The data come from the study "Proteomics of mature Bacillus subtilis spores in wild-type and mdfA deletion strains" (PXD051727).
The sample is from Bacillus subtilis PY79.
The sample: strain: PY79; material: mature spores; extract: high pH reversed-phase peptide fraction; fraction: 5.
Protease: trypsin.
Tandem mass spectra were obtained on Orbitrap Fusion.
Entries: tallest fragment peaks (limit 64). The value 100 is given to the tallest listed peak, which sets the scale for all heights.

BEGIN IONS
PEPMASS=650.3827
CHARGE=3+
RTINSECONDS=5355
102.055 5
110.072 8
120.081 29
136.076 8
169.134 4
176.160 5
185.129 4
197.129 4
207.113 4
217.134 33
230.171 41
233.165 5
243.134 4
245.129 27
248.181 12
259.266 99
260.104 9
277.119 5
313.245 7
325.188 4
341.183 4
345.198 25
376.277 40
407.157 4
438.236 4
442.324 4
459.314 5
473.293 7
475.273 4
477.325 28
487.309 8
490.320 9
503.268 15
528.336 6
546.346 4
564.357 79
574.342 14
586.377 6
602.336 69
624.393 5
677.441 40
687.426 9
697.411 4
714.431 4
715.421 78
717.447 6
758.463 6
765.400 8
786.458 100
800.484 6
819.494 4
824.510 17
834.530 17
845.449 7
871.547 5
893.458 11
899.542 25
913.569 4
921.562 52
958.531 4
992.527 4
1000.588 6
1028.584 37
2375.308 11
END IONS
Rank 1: [+229.1629]-N[+0.9840]GTVIALEPFISTK[+229.1629]
How sure: near certain, 99%
Alternatives: n/a
PTMs: a TMT 6/10/11-plex tag on the N-terminus, deamidation on N1 and a TMT 6/10/11-plex tag on K14
Chemical formula: C84[13C]8H151N17[15N]2O26
Monoisotopic mass: 1948.1287 Da
Error: -1.2 ppm
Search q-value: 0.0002
Protein's organism: Bacillus subtilis
Fragment ions:
102.055 → imm. E
120.081 → imm. F
185.129 → int(IA)
217.134 → int(PF-CO)
230.171 → whole tag
243.134 → int(LE)
245.129 → int(PF)
345.198 → b1
376.277 → y1
459.314 → y2-H2O
475.273 → a3
477.325 → y2
503.268 → b3
546.346 → y3-H2O
564.357 → y3
574.342 → a4
602.336 → b4
677.441 → y4
687.426 → a5
697.411 → b5-H2O
715.421 → b5
758.463 → a6
786.458 → b6
824.510 → y5
871.547 → a7
899.542 → b7
921.562 → y6
1000.588 → a8
1028.584 → b8